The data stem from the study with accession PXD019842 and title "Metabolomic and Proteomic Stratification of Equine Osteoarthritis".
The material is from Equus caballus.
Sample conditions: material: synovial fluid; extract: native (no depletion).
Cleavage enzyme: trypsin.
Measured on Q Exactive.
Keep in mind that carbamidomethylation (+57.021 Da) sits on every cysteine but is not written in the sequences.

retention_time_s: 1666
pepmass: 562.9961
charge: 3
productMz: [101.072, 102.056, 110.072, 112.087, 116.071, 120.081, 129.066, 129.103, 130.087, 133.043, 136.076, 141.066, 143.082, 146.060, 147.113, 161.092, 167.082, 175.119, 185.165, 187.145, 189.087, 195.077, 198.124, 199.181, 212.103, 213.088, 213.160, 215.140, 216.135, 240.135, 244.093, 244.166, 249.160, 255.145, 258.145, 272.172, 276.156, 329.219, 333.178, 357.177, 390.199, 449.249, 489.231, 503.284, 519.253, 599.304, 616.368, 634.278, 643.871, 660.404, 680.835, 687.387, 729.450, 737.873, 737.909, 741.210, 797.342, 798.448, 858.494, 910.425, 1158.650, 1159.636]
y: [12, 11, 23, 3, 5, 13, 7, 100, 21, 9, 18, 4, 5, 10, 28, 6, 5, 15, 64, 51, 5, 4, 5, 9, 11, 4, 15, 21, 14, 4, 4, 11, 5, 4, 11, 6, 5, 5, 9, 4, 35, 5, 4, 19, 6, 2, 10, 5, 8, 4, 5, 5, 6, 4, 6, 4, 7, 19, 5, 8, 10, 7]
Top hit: LVTSKGDKELLIGGEK
Match probability: 0.99
Chemical formula: C74H131N19O25
Error: +6.0 ppm
Explained intensity: 50%
Cleavages seen: 12 of 15
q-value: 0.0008
Stretches of unproven order: L1-V2, G6-K8
Explained peaks: [(147.113, "y1"), (276.156, "y2"), (333.178, "y3"), (390.199, "y4"), (503.284, "y5"), (616.368, "y6"), (729.450, "y7"), (858.494, "y8"), (1158.650, "y11"), (643.871, "y12^2+"), (687.387, "y13^2+"), (737.909, "y14^2+"), (213.160, "b2"), (129.103, "y1-18"), (130.087, "y1-17"), (258.145, "y2-18"), (185.165, "a2"), (244.093, "internal-GGE"), (357.177, "internal-IGGE"), (102.056, "Imm-E")]